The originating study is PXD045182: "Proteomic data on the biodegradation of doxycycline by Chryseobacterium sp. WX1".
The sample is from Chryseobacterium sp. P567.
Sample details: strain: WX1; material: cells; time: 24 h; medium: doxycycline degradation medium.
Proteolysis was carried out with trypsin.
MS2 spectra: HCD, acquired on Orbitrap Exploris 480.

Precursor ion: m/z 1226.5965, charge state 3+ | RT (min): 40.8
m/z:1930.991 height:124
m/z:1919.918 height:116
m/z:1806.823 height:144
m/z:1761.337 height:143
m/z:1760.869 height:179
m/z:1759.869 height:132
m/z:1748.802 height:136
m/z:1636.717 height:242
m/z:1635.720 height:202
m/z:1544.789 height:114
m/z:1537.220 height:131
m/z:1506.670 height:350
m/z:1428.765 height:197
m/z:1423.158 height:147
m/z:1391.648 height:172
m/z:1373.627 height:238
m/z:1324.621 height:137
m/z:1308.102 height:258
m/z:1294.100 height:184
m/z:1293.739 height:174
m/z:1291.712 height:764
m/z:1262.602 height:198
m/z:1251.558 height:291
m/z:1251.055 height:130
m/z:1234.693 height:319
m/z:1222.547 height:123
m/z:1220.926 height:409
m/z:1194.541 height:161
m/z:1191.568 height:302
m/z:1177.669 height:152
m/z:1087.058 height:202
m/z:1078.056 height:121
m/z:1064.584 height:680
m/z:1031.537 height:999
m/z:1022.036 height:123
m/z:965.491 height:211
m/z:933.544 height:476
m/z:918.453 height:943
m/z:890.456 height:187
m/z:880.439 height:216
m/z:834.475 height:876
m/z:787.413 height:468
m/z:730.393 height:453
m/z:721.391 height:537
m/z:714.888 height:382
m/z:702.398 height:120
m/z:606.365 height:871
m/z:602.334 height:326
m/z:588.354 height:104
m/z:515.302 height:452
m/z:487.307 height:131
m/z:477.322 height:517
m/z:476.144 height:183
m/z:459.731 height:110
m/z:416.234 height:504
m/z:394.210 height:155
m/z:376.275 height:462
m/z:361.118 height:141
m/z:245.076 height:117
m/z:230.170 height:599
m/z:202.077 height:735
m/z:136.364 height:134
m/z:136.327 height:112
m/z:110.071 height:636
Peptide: (tmt)-GEVSQGMIC(cam)AEDELGLSEDHGGIMVLDETK(tmt)
Conf.: 99%
Next best: nothing close
Mods: a TMT 6/10/11-plex tag on the N-terminus, carbamidomethylation on C9 and a TMT 6/10/11-plex tag on K30
Molecular formula: C148[13C]8H255N37[15N]2O56S3
Monoisotopic mass: 3676.7676 Da
Precursor error: +0.0 ppm
Neutral mass: 3676.768 Da
Order not fixed by the main ion series: G1-E2, G15-L16, S17-D19
Fragment ions: 376.275 is y1 | 477.322 is y2 | 606.365 is y3 | 721.391 is y4 | 834.475 is y5 | 933.544 is y6 | 1064.584 is y7 | 1177.669 is y8 | 1234.693 is y9 | 1291.712 is y10 | 1428.765 is y11 | 714.888 is y11^2 | 1759.869 is y14 | 880.439 is y14^2 | 965.491 is y16^2 | 1022.036 is y17^2 | 416.234 is b2 | 515.302 is b3 | 602.334 is b4 | 730.393 is b5 | 787.413 is b6 | 918.453 is b7 | 1031.537 is b8 | 1191.568 is b9 | 1262.602 is b10 | 1391.648 is b11 | 1506.670 is b12 | 1635.720 is b13 | 1748.802 is b14 | 1222.547 is b21^2 | 1251.055 is b22^2 | 588.354 is y3-H2O | 1373.627 is b11-H2O | 487.307 is a3 | 702.398 is a5 | 890.456 is a7 | 1220.926 is precursor-NH3^3 | 245.076 is int(ED) | 361.118 is int(C(cam)AE) | 476.144 is int(C(cam)AED) | 110.071 is immonium H | 230.170 is whole tag | 1251.558 is b22^2 13C | 1636.717 is b13 13C | 1760.869 is y14 13C